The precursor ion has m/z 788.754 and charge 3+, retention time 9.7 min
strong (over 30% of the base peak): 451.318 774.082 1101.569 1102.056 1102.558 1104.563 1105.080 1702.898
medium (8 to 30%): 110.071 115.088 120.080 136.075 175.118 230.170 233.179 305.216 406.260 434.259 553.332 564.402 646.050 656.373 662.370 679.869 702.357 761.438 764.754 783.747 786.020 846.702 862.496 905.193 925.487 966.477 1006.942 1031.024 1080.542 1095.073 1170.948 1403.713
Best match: (+304.21)-EEVVTVETWQEGSLK(+304.21) and a sodium ion in place of a proton (+21.982 Da), position not fixed by the fragments
Match confidence: 0.90
Runners-up: none found
Protein: Glutathione S-transferase P (GSTP1, P09211) | Protein's organism: Homo sapiens
Interpreted peaks: 451.318 (y1), 1702.898 (y12), 434.259 (b1), 761.438 (b4), 564.402 (y2), 1403.713 (y9), 662.370 (b3), 406.260 (a1), 862.496 (b5), 305.216 (intact tag), 702.357 (y9++)

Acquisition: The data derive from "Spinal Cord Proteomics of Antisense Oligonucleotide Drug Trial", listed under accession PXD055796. organism=Homo sapiens. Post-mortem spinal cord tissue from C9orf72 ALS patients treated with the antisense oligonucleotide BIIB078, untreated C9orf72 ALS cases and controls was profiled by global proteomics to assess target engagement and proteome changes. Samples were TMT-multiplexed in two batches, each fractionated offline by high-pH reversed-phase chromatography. Experimental condition: run type: fraction series; material: spinal cord tissue; extract: high-pH reversed-phase peptide fraction; fraction: 58. The sample was digested using trypsin. Spectra were acquired by HCD fragmentation; the instrument was Orbitrap Astral.